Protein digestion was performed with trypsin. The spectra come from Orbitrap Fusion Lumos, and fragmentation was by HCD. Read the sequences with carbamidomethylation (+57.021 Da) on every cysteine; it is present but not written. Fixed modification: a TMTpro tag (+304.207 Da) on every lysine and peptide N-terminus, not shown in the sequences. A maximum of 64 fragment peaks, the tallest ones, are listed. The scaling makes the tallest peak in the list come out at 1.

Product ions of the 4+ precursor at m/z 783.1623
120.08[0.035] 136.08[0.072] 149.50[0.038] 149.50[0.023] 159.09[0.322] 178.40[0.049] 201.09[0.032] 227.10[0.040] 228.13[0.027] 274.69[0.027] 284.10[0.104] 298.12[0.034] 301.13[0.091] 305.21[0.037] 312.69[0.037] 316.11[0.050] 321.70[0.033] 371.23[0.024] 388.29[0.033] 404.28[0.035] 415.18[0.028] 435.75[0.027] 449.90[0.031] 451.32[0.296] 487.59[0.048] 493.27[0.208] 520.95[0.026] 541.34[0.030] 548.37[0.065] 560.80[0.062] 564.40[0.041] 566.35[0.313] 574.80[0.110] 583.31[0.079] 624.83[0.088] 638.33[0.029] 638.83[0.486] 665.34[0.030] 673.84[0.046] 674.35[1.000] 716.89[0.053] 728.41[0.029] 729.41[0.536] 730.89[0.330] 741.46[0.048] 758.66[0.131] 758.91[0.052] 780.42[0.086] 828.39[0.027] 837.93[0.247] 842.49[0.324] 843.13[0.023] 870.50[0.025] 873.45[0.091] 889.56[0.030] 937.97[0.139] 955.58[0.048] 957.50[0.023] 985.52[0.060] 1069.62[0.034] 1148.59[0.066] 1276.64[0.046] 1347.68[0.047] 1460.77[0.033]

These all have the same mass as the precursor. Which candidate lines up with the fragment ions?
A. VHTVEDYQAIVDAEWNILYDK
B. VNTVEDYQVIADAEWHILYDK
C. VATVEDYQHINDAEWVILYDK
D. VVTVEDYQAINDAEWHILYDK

(A)

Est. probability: 99%
Fragment annotation: 136.08 Y immonium | 159.09 W immonium | 201.09 int(AE) | 228.13 int(NI) | 301.13 int(WN) | 305.21 tag ion | 312.69 b3-H2O++ | 316.11 int(DAE) | 321.70 b3++ | 371.23 b4++ | 404.28 b1 | 415.18 int(VDAE) | 435.75 b5++ | 451.32 y1 | 493.27 b6++ | 541.34 b2 | 566.35 y2 | 574.80 b7++ | 638.83 b8++ | 665.34 b9-H2O++ | 674.35 b9++ | 729.41 y3 | 730.89 b10++ | 741.46 b4 | 780.42 b11++ | 837.93 b12++ | 842.49 y4 | 870.50 b5 | 873.45 b13++ | 937.97 b14++ | 955.58 y5 | 985.52 b6 | 1069.62 y6 | 1148.59 b7 | 1276.64 b8 | 1347.68 b9 | 1460.77 b10